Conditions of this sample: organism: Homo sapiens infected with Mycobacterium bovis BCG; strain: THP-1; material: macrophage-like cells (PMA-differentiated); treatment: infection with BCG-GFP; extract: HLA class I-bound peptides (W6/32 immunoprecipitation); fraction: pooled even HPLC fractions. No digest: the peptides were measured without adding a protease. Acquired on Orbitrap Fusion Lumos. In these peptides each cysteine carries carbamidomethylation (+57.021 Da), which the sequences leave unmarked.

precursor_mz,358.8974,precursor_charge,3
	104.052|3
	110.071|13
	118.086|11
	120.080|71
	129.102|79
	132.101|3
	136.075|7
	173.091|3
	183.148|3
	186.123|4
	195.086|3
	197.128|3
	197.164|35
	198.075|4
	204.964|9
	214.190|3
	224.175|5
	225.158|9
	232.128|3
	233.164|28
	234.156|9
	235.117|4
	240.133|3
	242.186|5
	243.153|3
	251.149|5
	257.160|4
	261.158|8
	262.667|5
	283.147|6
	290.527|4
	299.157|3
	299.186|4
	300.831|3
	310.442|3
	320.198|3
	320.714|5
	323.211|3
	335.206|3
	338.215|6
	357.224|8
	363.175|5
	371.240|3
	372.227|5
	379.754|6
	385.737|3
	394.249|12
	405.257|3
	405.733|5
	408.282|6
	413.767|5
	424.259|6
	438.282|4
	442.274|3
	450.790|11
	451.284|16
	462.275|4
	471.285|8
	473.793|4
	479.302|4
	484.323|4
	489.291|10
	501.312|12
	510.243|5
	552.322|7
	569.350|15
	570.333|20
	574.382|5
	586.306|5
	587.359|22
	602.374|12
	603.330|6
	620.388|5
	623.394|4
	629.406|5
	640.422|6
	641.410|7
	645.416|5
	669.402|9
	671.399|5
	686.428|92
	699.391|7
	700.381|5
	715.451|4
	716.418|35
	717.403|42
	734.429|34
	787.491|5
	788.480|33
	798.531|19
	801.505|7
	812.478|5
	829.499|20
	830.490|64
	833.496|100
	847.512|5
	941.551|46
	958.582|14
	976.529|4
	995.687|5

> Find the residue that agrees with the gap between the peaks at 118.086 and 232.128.
The difference is 114.042, which corresponds to asparagine (N), residue mass 114.043.

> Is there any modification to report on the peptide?
None.

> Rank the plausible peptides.
KLFGKRLNV, probability 99%

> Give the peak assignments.
y(1) = 118.086, y(2) = 232.128, y(4) = 501.312, y(5) = 629.406, y(6) = 686.428, y(7) = 833.496, y(8)^2 = 473.793, b(2) = 242.186, b(8)^2 = 479.302, y(6)-NH3 = 669.402, y(6)-NH3^2 = 335.206, b(2)-H2O = 224.175, b(2)-NH3 = 225.158, b(3)-H2O = 371.240, b(3)-NH3 = 372.227, b(3)-H2O^2 = 186.123, b(6)-NH3^2 = 357.224, b(7)-NH3^2 = 413.767, a(2) = 214.190, internal FGKR = 489.291, Imm-F = 120.080

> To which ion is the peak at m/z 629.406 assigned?
The signal at m/z 629.406 is annotated y(5): the last 5 residues (KRLNV), charge 1+.

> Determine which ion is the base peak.
For m/z 833.496, the assignment is y(7): the last 7 residues (FGKRLNV), charge 1+.

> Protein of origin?
Heterogeneous nuclear ribonucleoprotein L-like (HNRNPLL, Q8WVV9, Homo sapiens), residues 396 to 404.